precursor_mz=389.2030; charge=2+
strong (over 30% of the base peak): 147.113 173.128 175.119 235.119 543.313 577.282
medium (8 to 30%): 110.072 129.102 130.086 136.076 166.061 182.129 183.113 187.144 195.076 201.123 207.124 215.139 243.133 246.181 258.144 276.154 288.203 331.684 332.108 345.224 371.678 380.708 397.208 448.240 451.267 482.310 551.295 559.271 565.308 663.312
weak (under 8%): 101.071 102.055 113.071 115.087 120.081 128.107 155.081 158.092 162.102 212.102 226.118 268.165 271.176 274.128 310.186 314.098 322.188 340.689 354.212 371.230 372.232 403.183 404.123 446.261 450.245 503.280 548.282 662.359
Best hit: SLESDVK
Conf.: 90%
Modifications: none; Formula: C32H56N8O14; Precursor error: -0.2 ppm; Share of listed intensity explained: 38%; Bond coverage: 4 of 6; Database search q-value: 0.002; From protein: Annexin A13 (Anxa13, Q99JG3); Residues: 136-142
Identified fragments: 102.055 = E immonium, 129.102 = y1-H2O, 130.086 = y1-NH3, 147.113 = y1, 173.128 = a2, 183.113 = b2-H2O, 201.123 = b2, 246.181 = y2, 314.098 = internal ESD-H2O, 332.108 = internal ESD, 448.240 = y4, 559.271 = y5-H2O, 577.282 = y5

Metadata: Derived from Mus musculus. Experimental condition: genotype: wild type; material: intestine; extract: integral membrane fraction (carbonate-extracted); time: adult. The digesting enzyme was trypsin.